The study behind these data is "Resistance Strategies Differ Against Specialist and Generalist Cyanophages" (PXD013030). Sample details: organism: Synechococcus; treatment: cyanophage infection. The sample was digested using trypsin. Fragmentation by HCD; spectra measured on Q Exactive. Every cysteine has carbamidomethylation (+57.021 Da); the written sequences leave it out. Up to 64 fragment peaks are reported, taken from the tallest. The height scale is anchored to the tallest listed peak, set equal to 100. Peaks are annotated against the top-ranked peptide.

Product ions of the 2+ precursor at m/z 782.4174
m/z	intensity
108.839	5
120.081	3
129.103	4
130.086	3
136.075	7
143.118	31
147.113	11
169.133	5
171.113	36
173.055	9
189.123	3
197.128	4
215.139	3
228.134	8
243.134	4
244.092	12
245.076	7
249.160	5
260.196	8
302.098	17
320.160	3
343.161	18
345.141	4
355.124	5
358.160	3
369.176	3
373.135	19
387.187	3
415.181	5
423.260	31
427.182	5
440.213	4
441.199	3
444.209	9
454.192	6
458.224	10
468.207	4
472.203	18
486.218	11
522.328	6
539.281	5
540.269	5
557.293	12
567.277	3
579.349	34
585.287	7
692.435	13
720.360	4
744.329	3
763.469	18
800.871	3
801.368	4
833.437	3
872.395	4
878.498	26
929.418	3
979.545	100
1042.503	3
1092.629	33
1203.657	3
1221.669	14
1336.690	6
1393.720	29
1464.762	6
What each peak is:
147.113,y_1
260.196,y_2
423.260,y_3
522.328,y_4
579.349,y_5
692.435,y_6
763.469,y_7
878.498,y_8
979.545,y_9
1092.629,y_10
1221.669,y_11
1336.690,y_12
1393.720,y_13
1464.762,y_14
171.113,b_2
228.134,b_3
343.161,b_4
472.203,b_5
585.287,b_6
801.368,b_8
872.395,b_9
1042.503,b_11
129.103,y_1-H2O
130.086,y_1-NH3
1203.657,y_11-H2O
454.192,b_5-H2O
567.277,b_6-H2O
143.118,a_2
444.209,a_5
557.293,a_6
173.055,internal GD
197.128,internal IT-H2O
215.139,internal IT
243.134,internal EI
244.092,internal AGD
245.076,internal DE
302.098,internal GDE
320.160,internal GVY
358.160,internal DEI
373.135,internal AGDE
415.181,internal GDEI
136.075,Imm-Y
Candidate sequences:
1) VAGDEITDAIGVYLK | 99%
Mods: none
Elemental formula: C70H114N16O24
Monoisotopic mass: 1562.8192 Da
Error: +0.7 ppm
Intensity explained: 86%
Bond coverage: 14 of 14